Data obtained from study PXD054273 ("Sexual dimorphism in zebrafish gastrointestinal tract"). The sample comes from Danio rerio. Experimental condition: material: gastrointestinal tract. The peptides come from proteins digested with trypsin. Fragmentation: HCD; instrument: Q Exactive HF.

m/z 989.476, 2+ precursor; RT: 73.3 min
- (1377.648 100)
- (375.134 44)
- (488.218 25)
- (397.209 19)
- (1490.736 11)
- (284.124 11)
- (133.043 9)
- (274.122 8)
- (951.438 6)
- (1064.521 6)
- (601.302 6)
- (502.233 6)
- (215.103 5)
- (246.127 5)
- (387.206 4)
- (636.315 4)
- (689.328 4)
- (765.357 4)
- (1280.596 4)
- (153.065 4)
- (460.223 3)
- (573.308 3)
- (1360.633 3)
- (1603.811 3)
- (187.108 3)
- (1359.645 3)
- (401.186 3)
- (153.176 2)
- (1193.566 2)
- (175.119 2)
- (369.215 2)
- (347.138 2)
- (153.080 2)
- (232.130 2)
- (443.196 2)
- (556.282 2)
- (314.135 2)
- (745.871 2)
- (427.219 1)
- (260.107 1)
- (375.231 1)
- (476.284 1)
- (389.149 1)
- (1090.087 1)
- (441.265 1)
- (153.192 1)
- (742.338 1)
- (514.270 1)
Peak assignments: 133.04: imm C(cam); 175.12: y1; 187.11: a2; 215.10: b2; 246.13: int C(+57.02)L-28; 260.11: int VC(+57.02); 274.12: int C(+57.02)L; 314.14: int PSE; 347.14: a3; 375.13: b3; 387.21: int C(+57.02)LL; 427.22: int LPSE; 460.22: a4; 476.28: y4; 488.22: b4; 573.31: a5; 601.30: b5; 636.32: y5; 689.33: y11^2; 742.34: int PSELWE; 745.87: y12^2; 765.36: y6; 951.44: y7; 1064.52: y8; 1193.57: y9; 1280.60: y10; 1359.65: y11-18; 1360.63: y11-17; 1377.65: y11; 1490.74: y12; 1603.81: y13
Candidate: DVC(+57.02)LLPSELWEC(+57.02)TSLR - firm
Formula: C85H136N22O28S2
Backbone bonds with an ion: 12 of 15
Source protein: Venom phosphodiesterase CdcPDE (LOC100536156, A0AC58HZM9)
Protein positions: 82-97